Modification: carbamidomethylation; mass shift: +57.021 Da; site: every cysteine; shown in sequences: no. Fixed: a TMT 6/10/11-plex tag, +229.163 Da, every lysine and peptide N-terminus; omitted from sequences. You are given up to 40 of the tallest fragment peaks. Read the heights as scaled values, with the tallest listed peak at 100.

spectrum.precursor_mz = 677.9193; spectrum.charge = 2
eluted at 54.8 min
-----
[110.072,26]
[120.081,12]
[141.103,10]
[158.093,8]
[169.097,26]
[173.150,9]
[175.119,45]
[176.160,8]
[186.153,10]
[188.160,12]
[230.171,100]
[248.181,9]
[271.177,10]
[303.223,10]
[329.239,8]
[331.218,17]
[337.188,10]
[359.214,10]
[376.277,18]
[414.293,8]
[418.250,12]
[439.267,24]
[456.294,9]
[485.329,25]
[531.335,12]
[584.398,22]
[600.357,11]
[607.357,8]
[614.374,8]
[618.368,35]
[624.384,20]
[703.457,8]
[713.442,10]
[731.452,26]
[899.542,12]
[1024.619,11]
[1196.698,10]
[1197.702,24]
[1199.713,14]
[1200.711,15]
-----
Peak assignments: 175.119 (y1 +R) | 456.294 (y4 +PAI) | 624.384 (y6 +PA) | 1024.619 (y10) | 331.218 (b1 +T) | 418.250 (b2 +S) | 531.335 (b3 +L) | 618.368 (b4 +S) | 731.452 (b5 +L) | 899.542 (b7 +PA) | 158.093 (y1-NH3) | 271.177 (y2-NH3) | 439.267 (y4-NH3) | 607.357 (y6-NH3) | 600.357 (b4-H2O) | 713.442 (b5-H2O) | 303.223 (a1) | 703.457 (a5) | 141.103 (int(PA-CO)) | 169.097 (int(PA)) | 337.188 (int(PAPA)) | 230.171 (intact tag)
Ranked matches:
* TSLSLPAPAIR: very high, 99%
Modified residues: only the fixed ones | Molecular formula: C58[13C]4H108N15[15N]O17 | Mass error: +4.2 ppm | Share of listed intensity explained: 64% | Cleavages seen: 7 of 10 | Measured neutral mass: 1353.824 Da | Residues whose order the peaks leave open: P6-A7, P8-I10

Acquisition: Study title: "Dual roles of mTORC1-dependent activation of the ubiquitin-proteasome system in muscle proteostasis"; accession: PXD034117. Organism of origin: Mus musculus. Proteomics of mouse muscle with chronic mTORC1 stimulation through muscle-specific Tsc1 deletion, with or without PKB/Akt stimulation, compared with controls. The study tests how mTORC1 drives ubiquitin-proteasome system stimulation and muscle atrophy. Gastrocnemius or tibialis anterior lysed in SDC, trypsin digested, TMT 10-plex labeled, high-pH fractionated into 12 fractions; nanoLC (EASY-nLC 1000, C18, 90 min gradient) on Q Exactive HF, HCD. Recorded for this sample: material: skeletal muscle. The proteins were cleaved with trypsin. Acquisition was done on Q Exactive HF.